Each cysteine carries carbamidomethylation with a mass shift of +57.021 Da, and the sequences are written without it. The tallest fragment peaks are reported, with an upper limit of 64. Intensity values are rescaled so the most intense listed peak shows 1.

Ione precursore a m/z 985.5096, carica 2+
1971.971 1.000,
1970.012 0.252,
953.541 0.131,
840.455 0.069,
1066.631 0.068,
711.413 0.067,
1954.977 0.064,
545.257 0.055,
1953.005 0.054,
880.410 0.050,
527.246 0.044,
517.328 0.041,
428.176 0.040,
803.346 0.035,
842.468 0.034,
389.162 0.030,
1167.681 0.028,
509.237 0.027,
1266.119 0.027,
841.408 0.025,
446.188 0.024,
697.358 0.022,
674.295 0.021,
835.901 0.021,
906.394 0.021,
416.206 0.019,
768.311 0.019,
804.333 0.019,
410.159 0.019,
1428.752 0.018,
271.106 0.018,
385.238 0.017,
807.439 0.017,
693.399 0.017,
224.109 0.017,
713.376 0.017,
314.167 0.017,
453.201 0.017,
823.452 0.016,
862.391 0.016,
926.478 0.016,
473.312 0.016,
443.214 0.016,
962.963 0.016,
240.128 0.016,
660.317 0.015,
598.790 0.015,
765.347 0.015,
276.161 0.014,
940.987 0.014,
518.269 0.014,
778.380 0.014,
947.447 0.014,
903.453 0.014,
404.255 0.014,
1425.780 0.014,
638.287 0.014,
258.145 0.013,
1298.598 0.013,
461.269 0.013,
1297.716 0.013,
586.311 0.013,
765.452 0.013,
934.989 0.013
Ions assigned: [(404.26, "y_4"), (517.33, "y_5"), (711.41, "y_7"), (840.46, "y_8"), (953.54, "y_9"), (1066.63, "y_10"), (1167.68, "y_11"), (1425.78, "y_13"), (713.38, "y_13^2"), (934.99, "y_18^2"), (389.16, "b_4"), (446.19, "b_5"), (545.26, "b_6"), (674.30, "b_7"), (803.35, "b_8"), (693.40, "y_7-18"), (926.48, "y_18-17^2"), (428.18, "b_5-18"), (527.25, "b_6-18"), (1298.60, "b_13-18"), (903.45, "b_18-18^2"), (1970.01, "parent"), (258.15, "int(TGV)")]
Leading candidate: TGETGVEETILEGHLGVTK
Confidence: 0.99
Modifications: none
Theoretical neutral mass: 1969.0004 Da
Mass error: +2.2 ppm
Share of listed intensity explained: 36%
Protein: Ubiquitin carboxyl-terminal hydrolase 9X (Usp9x, P70398)
Order not fixed by the main ion series: G2-T4, G13-H14, G16-K19

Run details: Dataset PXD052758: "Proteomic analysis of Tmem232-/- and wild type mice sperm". Species: Mus musculus. The peptides result from digestion with trypsin. Instrument used: timsTOF Pro. The peak lists were processed by MaxQuant, which moves fragments of known charge to their 1+ m/z.